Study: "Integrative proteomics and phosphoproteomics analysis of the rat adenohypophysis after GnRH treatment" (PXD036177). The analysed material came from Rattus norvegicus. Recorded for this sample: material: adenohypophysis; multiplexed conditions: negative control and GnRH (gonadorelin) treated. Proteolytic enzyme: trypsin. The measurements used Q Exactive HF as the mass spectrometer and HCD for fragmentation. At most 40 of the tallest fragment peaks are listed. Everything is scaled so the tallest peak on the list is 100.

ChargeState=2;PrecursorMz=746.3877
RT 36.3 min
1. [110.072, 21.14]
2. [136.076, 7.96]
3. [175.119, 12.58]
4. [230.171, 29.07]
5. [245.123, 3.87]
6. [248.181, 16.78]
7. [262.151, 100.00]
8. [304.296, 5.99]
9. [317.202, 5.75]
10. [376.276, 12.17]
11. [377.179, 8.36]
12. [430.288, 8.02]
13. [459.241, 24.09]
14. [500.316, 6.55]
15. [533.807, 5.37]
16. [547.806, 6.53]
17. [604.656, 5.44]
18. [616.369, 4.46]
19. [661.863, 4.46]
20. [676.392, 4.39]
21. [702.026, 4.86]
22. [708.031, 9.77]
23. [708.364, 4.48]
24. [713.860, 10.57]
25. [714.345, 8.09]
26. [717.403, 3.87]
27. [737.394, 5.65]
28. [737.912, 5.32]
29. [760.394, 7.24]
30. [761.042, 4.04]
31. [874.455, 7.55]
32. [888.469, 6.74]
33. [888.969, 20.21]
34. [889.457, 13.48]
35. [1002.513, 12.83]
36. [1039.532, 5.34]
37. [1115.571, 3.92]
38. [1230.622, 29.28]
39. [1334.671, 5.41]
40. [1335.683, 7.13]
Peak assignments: 175.119 -> y1 | 262.151 -> y2 | 377.179 -> y3 | 317.202 -> b1 | 430.288 -> b2 | 616.369 -> b3 | 874.455 -> b5 | 1002.513 -> b6 | 1230.622 -> b8 | 245.123 -> y2-NH3 | 230.171 -> whole tag
Best hit: [+229.1629]-SIWEEQIN[+0.9840]SR [99%]
Elemental formula: C62[13C]4H103N16[15N]O22; Calculated monoisotopic mass: 1490.7568 Da; Mass error: +2.7 ppm; Bonds covered: 8 of 9; Protein's organism: Rattus norvegicus; Observed mass: 1490.761 Da; Order not fixed by the main ion series: none